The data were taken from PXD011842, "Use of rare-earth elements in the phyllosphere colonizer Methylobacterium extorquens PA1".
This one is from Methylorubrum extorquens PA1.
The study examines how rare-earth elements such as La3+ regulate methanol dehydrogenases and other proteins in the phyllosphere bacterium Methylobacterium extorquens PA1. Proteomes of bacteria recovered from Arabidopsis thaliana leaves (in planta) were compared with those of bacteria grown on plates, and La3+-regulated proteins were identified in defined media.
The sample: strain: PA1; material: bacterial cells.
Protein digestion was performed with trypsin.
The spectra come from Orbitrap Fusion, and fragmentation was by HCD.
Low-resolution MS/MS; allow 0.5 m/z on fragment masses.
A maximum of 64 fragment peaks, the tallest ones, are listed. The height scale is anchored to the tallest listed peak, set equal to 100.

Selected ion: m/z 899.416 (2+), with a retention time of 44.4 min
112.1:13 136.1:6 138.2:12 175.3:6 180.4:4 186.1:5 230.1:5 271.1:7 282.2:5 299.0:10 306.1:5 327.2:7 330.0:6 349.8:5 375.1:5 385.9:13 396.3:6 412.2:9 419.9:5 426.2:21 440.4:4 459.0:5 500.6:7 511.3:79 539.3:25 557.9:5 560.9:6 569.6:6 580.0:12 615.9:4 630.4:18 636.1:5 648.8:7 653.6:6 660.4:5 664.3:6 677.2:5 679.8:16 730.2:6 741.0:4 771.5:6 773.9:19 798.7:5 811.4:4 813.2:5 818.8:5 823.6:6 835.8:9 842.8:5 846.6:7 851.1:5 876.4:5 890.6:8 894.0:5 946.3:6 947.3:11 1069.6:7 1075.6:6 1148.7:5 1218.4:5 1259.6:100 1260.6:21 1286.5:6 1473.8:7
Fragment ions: y1 +R at 175.3, y10 at 946.3, y11 +E at 1075.6, y13 +PS at 1259.6, y13++ at 630.4, y14++ +V at 679.8, b5 at 440.4, b6 +V at 539.3, b13-H2O at 1148.7, a5 at 412.2, a6 at 511.3, precursor-H2O++ at 890.6, y13 13C at 1260.6
Proposed peptide: LPDGGVPSEGADAEAAADR
Estimated confidence: high
Modifications: none
Intensity explained: 47%
Bond coverage: 5 of 18